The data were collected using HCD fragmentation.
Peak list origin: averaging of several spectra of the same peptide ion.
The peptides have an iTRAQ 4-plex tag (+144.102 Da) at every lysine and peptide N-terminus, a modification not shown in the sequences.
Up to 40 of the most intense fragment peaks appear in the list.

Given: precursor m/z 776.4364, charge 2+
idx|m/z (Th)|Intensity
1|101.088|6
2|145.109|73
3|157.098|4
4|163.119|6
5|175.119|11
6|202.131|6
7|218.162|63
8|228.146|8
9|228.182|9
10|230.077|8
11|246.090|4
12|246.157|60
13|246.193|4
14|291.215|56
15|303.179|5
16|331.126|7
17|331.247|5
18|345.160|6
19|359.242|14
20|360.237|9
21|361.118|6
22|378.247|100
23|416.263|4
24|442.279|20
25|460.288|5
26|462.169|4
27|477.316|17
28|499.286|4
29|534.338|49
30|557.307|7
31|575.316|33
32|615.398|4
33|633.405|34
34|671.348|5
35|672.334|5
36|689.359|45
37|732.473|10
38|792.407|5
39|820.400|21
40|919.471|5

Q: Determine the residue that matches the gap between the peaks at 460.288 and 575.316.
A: The gap is 115.028, which matches aspartate (D), residue mass 115.027.

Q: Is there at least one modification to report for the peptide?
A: No, nothing to report.

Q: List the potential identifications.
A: TLTDNMVVGVSK
Match confidence: 99%
Alternative assignments: nothing close

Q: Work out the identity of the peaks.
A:
cleaved tag: 145.109
int. VG: 157.098
a1: 218.162
int. DN: 230.077
int. NM: 246.090
b1: 246.157
y1: 291.215
int. TDN: 331.126
a2: 331.247
int. NMV: 345.160
b2: 359.242
y2-18: 360.237
int. DNM: 361.118
y2: 378.247
b3-18: 442.279
b3: 460.288
int. TDNM: 462.169
y3: 477.316
y4: 534.338
b4-18: 557.307
b4: 575.316
y5-18: 615.398
y5: 633.405
b5-18: 671.348
b5-17: 672.334
b5: 689.359
y6: 732.473
a6: 792.407
b6: 820.400
b7: 919.471

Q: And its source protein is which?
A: Large ribosomal subunit protein uL6c (RPL6, O23049), residues 113 to 124.

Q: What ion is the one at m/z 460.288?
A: m/z 460.288 is assigned as b3, that is, the first 3 residues (TLT), charge 1+.

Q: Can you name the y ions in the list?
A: y1, y2, y3, y4, y5 and y6.

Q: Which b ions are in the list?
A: b1, b2, b3, b4, b5, b6 and b7.